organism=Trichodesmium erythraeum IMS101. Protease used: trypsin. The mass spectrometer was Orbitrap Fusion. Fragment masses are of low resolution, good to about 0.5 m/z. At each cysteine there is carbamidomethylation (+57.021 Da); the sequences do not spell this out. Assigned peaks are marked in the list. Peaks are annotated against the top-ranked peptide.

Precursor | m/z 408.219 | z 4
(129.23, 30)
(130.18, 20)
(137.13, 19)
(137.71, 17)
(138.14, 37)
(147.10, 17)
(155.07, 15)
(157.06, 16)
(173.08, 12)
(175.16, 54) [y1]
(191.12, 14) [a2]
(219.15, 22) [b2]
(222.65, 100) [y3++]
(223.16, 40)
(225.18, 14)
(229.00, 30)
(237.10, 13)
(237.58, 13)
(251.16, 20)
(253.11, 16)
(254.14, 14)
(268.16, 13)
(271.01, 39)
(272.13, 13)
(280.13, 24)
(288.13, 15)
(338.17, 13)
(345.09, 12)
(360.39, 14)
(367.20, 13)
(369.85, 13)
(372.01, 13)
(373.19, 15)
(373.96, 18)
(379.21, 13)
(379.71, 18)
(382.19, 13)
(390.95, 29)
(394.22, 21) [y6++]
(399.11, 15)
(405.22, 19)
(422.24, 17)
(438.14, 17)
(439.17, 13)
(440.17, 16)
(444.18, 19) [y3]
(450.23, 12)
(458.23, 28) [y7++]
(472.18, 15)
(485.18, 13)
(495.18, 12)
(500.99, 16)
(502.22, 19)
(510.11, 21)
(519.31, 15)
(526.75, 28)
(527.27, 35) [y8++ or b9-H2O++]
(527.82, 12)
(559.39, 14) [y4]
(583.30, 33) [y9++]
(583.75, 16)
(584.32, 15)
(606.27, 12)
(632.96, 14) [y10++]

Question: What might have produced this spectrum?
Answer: FAM[+15.9949]VLHQIDDIRR (0.99)